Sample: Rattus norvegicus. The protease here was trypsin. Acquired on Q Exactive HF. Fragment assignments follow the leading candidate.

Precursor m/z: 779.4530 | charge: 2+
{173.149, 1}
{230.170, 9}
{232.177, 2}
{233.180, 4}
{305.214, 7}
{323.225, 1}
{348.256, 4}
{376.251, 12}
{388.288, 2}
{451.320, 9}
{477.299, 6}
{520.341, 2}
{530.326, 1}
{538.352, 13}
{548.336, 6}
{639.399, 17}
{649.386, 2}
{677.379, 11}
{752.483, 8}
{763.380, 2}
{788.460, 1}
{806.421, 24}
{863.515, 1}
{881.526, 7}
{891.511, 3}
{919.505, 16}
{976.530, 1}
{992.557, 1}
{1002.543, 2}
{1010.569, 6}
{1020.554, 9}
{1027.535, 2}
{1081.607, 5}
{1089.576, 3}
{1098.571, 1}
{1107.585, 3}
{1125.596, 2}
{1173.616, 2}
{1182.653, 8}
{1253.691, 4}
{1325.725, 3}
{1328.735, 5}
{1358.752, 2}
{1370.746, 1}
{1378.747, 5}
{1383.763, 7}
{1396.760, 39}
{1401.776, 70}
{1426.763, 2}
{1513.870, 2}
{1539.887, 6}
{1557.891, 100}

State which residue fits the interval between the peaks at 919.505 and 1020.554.
The observed gap, 101.049, agrees with the residue mass of threonine (T), 101.048.

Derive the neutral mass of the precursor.
Taking the proton mass 1.00728 off the m/z and then multiplying by 2 gives 1556.891 Da.

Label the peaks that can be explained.
451.320 -> y1, 538.352 -> y2, 639.399 -> y3, 752.483 -> y4, 881.526 -> y5, 1010.569 -> y6, 1081.607 -> y7, 1182.653 -> y8, 376.251 -> b1, 477.299 -> b2, 548.336 -> b3, 677.379 -> b4, 806.421 -> b5, 919.505 -> b6, 1020.554 -> b7, 1107.585 -> b8, 863.515 -> y5-H2O, 992.557 -> y6-H2O, 530.326 -> b3-H2O, 1002.543 -> b7-H2O, 1089.576 -> b8-H2O, 348.256 -> a1, 520.341 -> a3, 649.386 -> a4, 891.511 -> a6, 1557.891 -> prec, 305.214 -> tag ion

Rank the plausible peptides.
[+304.2071]-ATAEEITSK[+304.2071] (prob. 0.99)

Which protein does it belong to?
2,4-dienoyl-CoA reductase [(3E)-enoyl-CoA-producing], mitochondrial (Decr1, Q64591), residues 98 to 106.